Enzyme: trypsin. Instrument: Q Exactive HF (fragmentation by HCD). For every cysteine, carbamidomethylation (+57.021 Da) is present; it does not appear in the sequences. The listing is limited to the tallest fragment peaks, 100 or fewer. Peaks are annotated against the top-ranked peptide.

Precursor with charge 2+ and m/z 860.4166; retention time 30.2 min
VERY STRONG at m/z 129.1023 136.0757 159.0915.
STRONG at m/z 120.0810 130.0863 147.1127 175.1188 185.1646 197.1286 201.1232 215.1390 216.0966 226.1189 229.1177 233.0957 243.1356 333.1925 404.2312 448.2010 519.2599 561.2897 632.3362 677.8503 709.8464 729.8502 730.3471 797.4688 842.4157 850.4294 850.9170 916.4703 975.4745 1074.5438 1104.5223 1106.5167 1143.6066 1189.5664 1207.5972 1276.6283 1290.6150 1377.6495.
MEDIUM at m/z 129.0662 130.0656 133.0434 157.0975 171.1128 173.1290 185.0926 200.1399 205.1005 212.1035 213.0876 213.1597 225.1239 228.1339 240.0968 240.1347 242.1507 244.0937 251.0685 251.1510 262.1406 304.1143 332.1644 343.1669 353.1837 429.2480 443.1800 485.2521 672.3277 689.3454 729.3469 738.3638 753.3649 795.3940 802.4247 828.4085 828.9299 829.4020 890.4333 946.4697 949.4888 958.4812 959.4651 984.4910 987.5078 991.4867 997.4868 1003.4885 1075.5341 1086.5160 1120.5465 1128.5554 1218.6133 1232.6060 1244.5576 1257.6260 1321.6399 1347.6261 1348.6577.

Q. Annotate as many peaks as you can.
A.
y1 147.1127
y2 262.1406
y4 448.2010
y5 561.2897
y6 689.3454
y7 802.4247
y8 916.4703
y9 987.5078
y10 1074.5438
y11 1189.5664
y12 1290.6150
y13 1377.6495
b2 157.0975
y1-NH3 130.0863
y6-NH3 672.3277
y9-H2O^2 485.2521
a2 129.1023
int(STD) 304.1143
immonium W 159.0915

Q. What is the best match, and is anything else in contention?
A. VGWSTDSANLQLGEDK (near certain)